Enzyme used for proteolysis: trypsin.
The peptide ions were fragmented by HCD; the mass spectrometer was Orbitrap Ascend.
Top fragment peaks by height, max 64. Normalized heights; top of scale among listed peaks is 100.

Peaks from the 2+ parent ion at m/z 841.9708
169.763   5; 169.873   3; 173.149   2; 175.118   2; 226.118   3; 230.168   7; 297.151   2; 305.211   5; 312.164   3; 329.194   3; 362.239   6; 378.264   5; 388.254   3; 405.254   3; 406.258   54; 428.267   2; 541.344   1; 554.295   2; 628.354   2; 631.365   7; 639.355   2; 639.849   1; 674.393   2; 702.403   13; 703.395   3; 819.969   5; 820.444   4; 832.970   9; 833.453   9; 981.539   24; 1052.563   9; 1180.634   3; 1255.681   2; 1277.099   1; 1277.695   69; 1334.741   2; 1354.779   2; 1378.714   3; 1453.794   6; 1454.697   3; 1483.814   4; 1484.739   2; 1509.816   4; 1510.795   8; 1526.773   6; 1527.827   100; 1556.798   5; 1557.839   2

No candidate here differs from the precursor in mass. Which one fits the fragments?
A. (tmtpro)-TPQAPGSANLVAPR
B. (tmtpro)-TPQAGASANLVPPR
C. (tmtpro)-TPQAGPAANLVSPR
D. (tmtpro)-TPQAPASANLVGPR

D, (tmtpro)-TPQAPASANLVGPR. Ion matches (b and y): 8 for A, 8 for B, 8 for C and 13 for D.

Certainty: 99%
Peak identities: 175.118 (y1) | 226.118 (internal PQ) | 305.211 (whole tag) | 312.164 (y3-NH3) | 329.194 (y3) | 378.264 (a1) | 406.258 (b1) | 428.267 (y4) | 541.344 (y5) | 554.295 (internal PASANL) | 631.365 (b3) | 639.355 (y13(2+)) | 702.403 (b4) | 832.970 (parent-H2O(2+)) | 833.453 (parent-NH3(2+)) | 981.539 (y10) | 1180.634 (y12) | 1255.681 (b10) | 1277.695 (y13) | 1354.779 (b11)